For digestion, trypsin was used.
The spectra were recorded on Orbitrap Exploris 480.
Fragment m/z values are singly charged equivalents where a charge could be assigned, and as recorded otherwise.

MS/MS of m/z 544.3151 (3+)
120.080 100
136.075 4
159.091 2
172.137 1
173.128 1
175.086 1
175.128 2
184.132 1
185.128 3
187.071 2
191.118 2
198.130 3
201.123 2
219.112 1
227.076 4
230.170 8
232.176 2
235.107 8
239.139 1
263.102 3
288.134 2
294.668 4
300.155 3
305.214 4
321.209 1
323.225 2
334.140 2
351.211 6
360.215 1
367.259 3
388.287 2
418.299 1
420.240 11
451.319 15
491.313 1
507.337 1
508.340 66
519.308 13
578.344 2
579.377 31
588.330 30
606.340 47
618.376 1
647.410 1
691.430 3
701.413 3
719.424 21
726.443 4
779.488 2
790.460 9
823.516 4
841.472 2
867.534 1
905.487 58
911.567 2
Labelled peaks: y1 +K(tmtpro) 451.32, y2 +G 508.34, y3 +A 579.38, y4 +F 726.44, y5 +D 841.47, b1 +(tmtpro)-D 420.24, b2 +V 519.31, b3 +S 606.34, b4 +L 719.42, b5 +A 790.46, b6 +D 905.49, b3-H2O 588.33, b4-H2O 701.41, a2 491.31, a3 578.34, a4 691.43, internal-SL-CO 173.13, internal-LA 185.13, internal-AD 187.07, internal-FA-CO 191.12, internal-SL 201.12, internal-FA 219.11, internal-DF-CO 235.11, internal-DF 263.10, internal-LAD 300.16, internal-ADF 334.14, imm F 120.08, tag ion 305.21
Candidates, best first:
- (tmtpro)-DVSLADFAGK(tmtpro): almost certain, 99%
Share of listed intensity explained: 88%
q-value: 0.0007
Neutral mass: 1629.923 Da